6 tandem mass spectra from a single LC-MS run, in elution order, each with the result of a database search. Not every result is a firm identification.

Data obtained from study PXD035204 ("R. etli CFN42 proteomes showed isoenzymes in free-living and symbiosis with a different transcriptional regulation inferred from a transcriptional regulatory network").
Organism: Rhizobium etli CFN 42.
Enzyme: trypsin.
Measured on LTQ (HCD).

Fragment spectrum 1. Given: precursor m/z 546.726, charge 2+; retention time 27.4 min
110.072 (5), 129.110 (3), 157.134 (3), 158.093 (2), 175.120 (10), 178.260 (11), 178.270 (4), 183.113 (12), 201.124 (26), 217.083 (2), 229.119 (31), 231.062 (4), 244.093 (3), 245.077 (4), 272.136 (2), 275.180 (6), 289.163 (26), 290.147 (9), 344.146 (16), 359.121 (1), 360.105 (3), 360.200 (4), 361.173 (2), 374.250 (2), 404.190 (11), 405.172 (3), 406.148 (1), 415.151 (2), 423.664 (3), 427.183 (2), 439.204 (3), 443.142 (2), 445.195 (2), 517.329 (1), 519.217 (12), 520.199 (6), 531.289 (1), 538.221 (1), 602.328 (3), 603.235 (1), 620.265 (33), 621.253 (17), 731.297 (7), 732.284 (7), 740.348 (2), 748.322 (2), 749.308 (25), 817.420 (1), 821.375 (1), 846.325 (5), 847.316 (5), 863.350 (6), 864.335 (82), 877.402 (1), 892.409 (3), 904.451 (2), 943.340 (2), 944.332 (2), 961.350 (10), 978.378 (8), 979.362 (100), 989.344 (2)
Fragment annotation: 175.120 y1, 289.163 y2, 404.190 y3, 519.217 y4, 620.265 y5, 749.308 y6, 864.335 y7, 979.362 y8, 229.119 b2, 344.146 b3, 158.093 y1-NH3, 272.136 y2-NH3, 603.235 y5-NH3, 731.297 y6-H2O, 732.284 y6-NH3, 846.325 y7-H2O, 847.316 y7-NH3, 423.664 y7-H2O(2+), 961.350 y8-H2O, 201.124 a2, 217.083 int(TD), 231.062 int(DD), 245.077 int(DQ[Deamidated]), 360.105 int(DDQ[Deamidated])
Top candidate: IDDQ[Deamidated]TDDNR
Est. probability: 0.85
Next best: IDDQTDDN[Deamidated]R, 0.05
PTMs: deamidation on Q4 | Molecular formula: C41H65N13O22 | Intensity explained: 75% | Backbone bonds with an ion: 8 of 8 | From protein: Outer membrane protein, OmpA family (RHE_CH02417, Q2K7J1)

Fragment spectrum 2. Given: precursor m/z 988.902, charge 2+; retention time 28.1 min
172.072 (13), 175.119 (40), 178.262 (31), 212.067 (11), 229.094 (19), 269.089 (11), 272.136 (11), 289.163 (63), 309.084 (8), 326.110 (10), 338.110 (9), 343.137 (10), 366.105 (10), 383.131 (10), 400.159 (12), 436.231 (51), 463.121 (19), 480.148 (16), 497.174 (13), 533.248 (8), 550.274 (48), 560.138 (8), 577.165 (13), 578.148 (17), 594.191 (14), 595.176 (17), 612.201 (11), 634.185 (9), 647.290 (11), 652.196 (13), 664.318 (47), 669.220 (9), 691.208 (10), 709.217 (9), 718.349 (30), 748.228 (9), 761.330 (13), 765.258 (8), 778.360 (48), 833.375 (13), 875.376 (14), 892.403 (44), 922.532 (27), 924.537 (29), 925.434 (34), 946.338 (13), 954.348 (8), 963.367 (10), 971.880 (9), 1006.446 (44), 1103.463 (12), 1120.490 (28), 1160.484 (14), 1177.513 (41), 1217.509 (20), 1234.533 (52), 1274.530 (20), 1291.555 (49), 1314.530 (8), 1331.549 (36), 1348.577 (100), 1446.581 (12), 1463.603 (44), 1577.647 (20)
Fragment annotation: 175.119 y1, 289.163 y2, 436.231 y3, 550.274 y4, 664.318 y5, 778.360 y6, 892.403 y7, 1006.446 y8, 1120.490 y9, 1177.513 y10, 1234.533 y11, 1291.555 y12, 1348.577 y13, 1463.603 y14, 1577.647 y15, 172.072 b2, 400.159 b4, 272.136 y2-NH3, 533.248 y4-NH3, 647.290 y5-NH3, 761.330 y6-NH3, 875.376 y7-NH3, 1103.463 y9-NH3, 1160.484 y10-NH3, 1217.509 y11-NH3, 1274.530 y12-NH3, 1331.549 y13-NH3, 1446.581 y14-NH3, 269.089 b3-NH3, 383.131 b4-NH3, 497.174 b5-NH3, 612.201 b6-NH3, 669.220 b7-NH3, 229.094 int(NN), 343.137 int(NNN)
Top candidate: GNNNNN[Deamidated]GGGGNNNNNNFNR
Est. probability: 0.99
PTMs: deamidation on N6 | Molecular formula: C73H109N33O33 | Intensity explained: 70% | Backbone bonds with an ion: 16 of 18 | From protein: Hypothetical conserved protein (RHE_CH03754, Q2K3T3)

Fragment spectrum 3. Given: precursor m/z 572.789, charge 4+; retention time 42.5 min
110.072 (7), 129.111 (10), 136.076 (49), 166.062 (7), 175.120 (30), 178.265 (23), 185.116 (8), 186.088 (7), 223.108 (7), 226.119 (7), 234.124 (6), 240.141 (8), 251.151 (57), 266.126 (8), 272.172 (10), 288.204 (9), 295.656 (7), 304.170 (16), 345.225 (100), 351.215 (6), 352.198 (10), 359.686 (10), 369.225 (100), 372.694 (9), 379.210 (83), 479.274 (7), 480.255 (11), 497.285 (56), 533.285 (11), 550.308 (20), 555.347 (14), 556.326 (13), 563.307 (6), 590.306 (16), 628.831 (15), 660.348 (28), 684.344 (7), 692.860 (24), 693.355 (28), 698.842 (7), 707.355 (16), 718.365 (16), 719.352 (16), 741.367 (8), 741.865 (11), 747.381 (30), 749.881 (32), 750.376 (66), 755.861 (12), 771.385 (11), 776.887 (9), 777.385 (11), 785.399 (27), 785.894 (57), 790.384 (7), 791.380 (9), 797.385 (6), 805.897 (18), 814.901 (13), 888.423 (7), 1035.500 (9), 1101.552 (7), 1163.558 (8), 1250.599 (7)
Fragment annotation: 175.120 y1, 272.172 y2, 369.225 y3, 185.116 y3(2+), 497.285 y4, 660.348 y5, 747.381 y6, 628.831 y10(2+), 692.860 y11(2+), 750.376 y12(2+), 785.894 y13(2+), 251.151 b2, 379.210 b3, 533.285 b5, 590.306 b6, 295.656 b6(2+), 718.365 b7, 359.686 b7(2+), 707.355 b13(2+), 771.385 b14(2+), 814.901 b15(2+), 352.198 y3-NH3, 479.274 y4-H2O, 480.255 y4-NH3, 684.344 y11-NH3(2+), 741.367 y12-H2O(2+), 741.865 y12-NH3(2+), 776.887 y13-H2O(2+), 777.385 y13-NH3(2+), 698.842 b13-NH3(2+), 805.897 b15-H2O(2+), 351.215 a3, 186.088 int(GQ), 226.119 int(QP), 266.126 int(HQ), 110.072 imm(H), 136.076 imm(Y), 693.355 y11(2+) iso1
Top candidate: IHQPGGQAN[Deamidated]QRPQQSYQPPR
Est. probability: 0.50
Next best: IHQPGGQ[Deamidated]ANQRPQQSYQPPR, 0.25; IHQPGGQANQ[Deamidated]RPQQSYQPPR, 0.20
From protein: Translation initiation factor IF-2 (infB, Q2KDZ5)

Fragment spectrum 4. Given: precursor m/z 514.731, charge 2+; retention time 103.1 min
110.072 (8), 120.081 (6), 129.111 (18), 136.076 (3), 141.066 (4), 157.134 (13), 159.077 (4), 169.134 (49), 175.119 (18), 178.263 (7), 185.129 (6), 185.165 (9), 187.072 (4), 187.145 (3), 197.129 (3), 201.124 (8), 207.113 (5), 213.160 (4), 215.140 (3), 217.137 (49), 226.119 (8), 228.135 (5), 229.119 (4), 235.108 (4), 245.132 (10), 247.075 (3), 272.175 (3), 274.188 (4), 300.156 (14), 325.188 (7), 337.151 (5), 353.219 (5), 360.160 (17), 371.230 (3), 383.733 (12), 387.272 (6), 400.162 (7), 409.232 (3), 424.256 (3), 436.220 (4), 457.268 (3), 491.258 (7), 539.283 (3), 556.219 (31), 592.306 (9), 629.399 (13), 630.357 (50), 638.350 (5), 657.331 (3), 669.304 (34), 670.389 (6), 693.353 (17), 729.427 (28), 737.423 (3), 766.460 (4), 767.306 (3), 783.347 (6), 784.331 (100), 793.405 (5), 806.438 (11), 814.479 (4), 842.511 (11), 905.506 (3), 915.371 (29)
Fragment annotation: no ion series assigned
Top candidate: no peptide assigned

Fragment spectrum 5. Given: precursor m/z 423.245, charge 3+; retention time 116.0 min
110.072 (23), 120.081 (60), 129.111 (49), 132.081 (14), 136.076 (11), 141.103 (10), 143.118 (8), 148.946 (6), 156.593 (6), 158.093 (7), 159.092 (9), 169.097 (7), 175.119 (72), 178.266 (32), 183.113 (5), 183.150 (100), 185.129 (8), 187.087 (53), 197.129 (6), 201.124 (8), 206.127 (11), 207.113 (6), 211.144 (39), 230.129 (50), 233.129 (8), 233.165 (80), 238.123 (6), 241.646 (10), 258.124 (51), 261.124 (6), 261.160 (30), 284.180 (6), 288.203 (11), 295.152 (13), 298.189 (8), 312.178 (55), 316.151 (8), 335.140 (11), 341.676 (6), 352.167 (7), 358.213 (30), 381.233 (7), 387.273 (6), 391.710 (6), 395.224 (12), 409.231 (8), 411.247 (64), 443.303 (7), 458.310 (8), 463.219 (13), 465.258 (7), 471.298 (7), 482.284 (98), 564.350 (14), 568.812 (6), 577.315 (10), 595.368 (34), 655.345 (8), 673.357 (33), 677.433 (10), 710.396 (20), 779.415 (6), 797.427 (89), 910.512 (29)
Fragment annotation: 175.119 y1, 312.178 y2, 156.593 y2(2+), 411.247 y3, 206.127 y3(2+), 482.284 y4, 241.646 y4(2+), 595.368 y5, 298.189 y5(2+), 710.396 y6, 797.427 y7, 910.512 y8, 211.144 b2, 358.213 b3, 471.298 b4, 673.357 b6, 158.093 y1-NH3, 295.152 y2-NH3, 465.258 y4-NH3, 779.415 y7-H2O, 655.345 b6-H2O, 183.150 a2, 443.303 a4, 183.113 int(LS-H2O), 185.129 int(LA), 201.124 int(LS), 233.165 int(IF-CO), 261.160 int(IF), 316.151 int(LSD), 463.219 int(FLSD), 110.072 imm(H), 120.081 imm(F)
Top candidate: PIFLSDLAVHR
Est. probability: 0.99
PTMs: none | Molecular formula: C59H94N16O15 | Intensity explained: 68% | Backbone bonds with an ion: 9 of 10 | From protein: Probable alpha-glycosyltransferase protein (RHE_CH00756, Q2KC66)

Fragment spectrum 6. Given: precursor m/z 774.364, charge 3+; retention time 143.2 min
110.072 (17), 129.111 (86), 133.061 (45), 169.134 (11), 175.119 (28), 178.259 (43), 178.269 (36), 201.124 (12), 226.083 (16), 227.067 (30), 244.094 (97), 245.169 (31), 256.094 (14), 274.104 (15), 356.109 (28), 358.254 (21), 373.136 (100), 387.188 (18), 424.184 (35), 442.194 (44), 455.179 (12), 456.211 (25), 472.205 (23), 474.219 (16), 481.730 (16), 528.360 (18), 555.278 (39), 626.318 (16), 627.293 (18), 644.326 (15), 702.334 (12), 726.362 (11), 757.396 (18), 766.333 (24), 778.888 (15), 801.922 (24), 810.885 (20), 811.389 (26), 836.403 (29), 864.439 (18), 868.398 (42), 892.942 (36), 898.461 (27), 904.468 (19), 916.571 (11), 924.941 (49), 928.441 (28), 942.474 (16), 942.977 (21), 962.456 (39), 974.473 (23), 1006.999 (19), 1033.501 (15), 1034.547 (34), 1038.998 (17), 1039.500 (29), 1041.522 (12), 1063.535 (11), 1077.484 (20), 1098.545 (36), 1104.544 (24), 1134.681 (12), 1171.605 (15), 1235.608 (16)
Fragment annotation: 175.119 y1, 627.293 y5, 726.362 y6, 928.441 y8, 1041.522 y9, 1098.545 y10, 1235.608 y11, 810.885 y15(2+), 868.398 y16(2+), 924.941 y17(2+), 974.473 y18(2+), 1038.998 y19(2+), 244.094 b2, 373.136 b3, 472.205 b4, 864.439 y8-CH4SO, 456.211 y8-NH3(2+), 1034.547 y10-CH4SO, 1171.605 y11-CH4SO, 778.888 y15-CH4SO(2+), 836.403 y16-CH4SO(2+), 892.942 y17-CH4SO(2+), 942.474 y18-CH4SO(2+), 1006.999 y19-CH4SO(2+), 226.083 b2-H2O, 227.067 b2-NH3, 356.109 b3-NH3, 455.179 b4-NH3, 962.456 b18-H2O(2+), 110.072 imm(H), 811.389 y15(2+) iso1, 942.977 y18-CH4SO(2+) iso1, 1039.500 y19(2+) iso1
Top candidate: DQEVIDAANEHGIAMVFTGM[Oxidation]R with an M+1 precursor
Est. probability: 0.99
PTMs: oxidation on M20 | Molecular formula: C97H154N28O34S2 | Intensity explained: 56% | Backbone bonds with an ion: 12 of 20 | From protein: Bifunctional purine biosynthesis protein PurH (purH, Q2K2T6)